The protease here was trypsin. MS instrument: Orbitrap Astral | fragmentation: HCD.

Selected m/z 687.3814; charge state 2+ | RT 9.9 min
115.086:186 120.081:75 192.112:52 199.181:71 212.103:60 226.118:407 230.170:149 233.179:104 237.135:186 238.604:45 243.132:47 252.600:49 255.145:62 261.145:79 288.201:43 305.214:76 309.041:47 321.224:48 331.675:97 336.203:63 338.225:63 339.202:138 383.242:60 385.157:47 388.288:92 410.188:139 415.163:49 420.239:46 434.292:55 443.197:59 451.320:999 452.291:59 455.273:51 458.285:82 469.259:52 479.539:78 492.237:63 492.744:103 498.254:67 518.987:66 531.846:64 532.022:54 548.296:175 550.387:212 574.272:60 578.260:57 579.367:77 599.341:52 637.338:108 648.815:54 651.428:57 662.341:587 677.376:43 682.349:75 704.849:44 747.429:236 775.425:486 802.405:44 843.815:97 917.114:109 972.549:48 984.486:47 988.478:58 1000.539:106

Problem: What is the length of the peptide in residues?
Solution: Peptide length = 9 residues.

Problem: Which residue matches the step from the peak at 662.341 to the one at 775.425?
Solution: Observed difference: 113.084. Matching residue: leucine or isoleucine (L/I). Residue mass: 113.084.

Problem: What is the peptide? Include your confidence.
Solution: (tmtpro)-DQNLPQILE
How sure: very strong

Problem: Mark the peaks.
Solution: {"y2": 261.145, "y5": 599.341, "b1": 420.239, "b2": 548.296, "b3": 662.341, "b4": 775.425, "b6": 1000.539, "y2-H2O": 243.132, "a4": 747.429, "internal-LPQ": 339.202, "whole tag": 305.214}

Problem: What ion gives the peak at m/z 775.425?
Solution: For m/z 775.425, the assignment is b4: the first 4 residues (DQNL), charge 1+.

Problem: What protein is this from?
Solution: Contactin-associated protein 1 (CNTNAP1, P78357), residues 1371 to 1379.

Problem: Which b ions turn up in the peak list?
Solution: b1, b2, b3, b4 and b6.